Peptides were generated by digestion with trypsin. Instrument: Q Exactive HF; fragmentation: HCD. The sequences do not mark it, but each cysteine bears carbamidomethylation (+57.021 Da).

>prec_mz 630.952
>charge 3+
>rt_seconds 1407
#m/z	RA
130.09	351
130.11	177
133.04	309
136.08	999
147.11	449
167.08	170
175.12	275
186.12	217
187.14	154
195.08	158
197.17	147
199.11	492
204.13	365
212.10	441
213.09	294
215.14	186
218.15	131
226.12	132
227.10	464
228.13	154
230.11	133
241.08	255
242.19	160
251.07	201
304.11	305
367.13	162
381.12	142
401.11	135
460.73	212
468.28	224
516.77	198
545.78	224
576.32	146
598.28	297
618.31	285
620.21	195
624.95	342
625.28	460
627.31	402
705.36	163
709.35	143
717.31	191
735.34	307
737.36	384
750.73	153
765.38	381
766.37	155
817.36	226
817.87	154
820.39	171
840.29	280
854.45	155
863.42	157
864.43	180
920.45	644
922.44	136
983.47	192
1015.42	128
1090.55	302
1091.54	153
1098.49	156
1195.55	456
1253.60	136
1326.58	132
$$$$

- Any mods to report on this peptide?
  No, none to report.

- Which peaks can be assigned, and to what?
  130.09 [y1-NH3]; 133.04 [imm C(cam)]; 136.08 [imm Y]; 147.11 [y1]; 186.12 [y2-H2O]; 204.13 [y2]; 228.13 [internal-GIG]; 230.11 [a2]; 241.08 [b2-NH3]; 381.12 [internal-CGY]; 401.11 [b3-NH3]; 460.73 [y8++]; 545.78 [y10++]; 618.31 [y11-H2O++]; 620.21 [b5-H2O]; 624.95 [parent-H2O+++]; 625.28 [parent-NH3+++]; 627.31 [y11++]; 717.31 [y6-H2O]; 735.34 [y6]; 737.36 [y13++]; 817.36 [y14++]; 840.29 [b7-H2O]; 863.42 [y7]; 920.45 [y8]; 1090.55 [y10]; 1253.60 [y11]

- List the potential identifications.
  QECGYYGIGKEECLGK
Assignment confidence: secure

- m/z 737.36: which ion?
  m/z 737.36 is labelled y13++, which refers to the last 13 residues (GYYGIGKEECLGK), charge 2+.

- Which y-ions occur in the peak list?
  y1, y2, y6, y7, y8, y10, y11, y13 and y14.

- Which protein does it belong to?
  P-type domain-containing protein (pdam_00001782, A0A3M6TNF1, Pocillopora damicornis), residues 80 to 95; it is shared, with other genes numbering 1.

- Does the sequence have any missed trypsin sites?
  The peptide has 1, after K10.